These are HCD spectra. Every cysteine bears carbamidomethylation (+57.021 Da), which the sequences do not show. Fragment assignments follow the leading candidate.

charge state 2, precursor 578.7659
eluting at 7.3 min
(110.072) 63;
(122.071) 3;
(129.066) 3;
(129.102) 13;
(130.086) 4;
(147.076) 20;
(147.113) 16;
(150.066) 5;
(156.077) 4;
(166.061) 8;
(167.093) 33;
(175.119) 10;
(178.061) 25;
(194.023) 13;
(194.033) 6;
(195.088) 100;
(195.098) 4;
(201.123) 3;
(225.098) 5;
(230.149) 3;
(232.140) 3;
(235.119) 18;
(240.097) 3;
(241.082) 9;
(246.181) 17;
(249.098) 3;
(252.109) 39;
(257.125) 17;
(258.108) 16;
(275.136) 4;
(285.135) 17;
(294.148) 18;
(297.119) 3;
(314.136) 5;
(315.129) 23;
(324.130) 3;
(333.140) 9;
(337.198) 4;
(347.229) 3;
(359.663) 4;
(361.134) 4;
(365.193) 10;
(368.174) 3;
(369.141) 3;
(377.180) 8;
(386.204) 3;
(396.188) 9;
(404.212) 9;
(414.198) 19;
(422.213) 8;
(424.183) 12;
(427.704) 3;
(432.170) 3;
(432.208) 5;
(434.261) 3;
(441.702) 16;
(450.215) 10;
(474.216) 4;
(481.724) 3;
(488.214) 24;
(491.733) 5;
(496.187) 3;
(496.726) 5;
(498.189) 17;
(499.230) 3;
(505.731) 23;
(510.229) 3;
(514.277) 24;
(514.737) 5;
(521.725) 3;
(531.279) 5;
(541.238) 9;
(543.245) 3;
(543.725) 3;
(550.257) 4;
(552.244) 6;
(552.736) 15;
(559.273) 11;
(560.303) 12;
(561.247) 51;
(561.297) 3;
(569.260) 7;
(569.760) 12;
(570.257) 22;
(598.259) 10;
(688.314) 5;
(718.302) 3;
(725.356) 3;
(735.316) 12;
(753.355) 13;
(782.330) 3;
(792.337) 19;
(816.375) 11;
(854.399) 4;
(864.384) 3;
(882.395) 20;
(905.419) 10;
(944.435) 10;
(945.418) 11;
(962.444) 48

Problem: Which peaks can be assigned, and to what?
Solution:
y1	147.076
y2	275.136
y4	541.238
y5	598.259
y6	735.316
y7	792.337
y8	905.419
y9	962.444
y9^2	481.724
y10^2	550.257
b2	195.088
b3	252.109
b4	365.193
b5	422.213
b6	559.273
b8	753.355
b8^2	377.180
b9	882.395
b9^2	441.702
b10^2	505.731
y1-H2O	129.066
y2-H2O	257.125
y2-NH3	258.108
y9-H2O	944.435
y9-NH3	945.418
b8-H2O^2	368.174
b9-H2O	864.384
b10-H2O^2	496.726
a2	167.093
a4	337.198
a6	531.279
a8	725.356
a9	854.399
precursor-H2O^2	569.760
precursor-NH3^2	570.257
int. GHE	324.130
immonium H	110.072

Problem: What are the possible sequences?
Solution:
- GHGLGHGHEQQ | 99%

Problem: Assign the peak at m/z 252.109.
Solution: m/z 252.109 is identified as b3, representing the first 3 residues (GHG), charge 1+.

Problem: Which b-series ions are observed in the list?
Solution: b2, b3, b4, b5, b6, b8, b9 and b10.

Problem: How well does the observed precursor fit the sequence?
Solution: Error in ppm: +0.2 (calculated m/z 578.7658).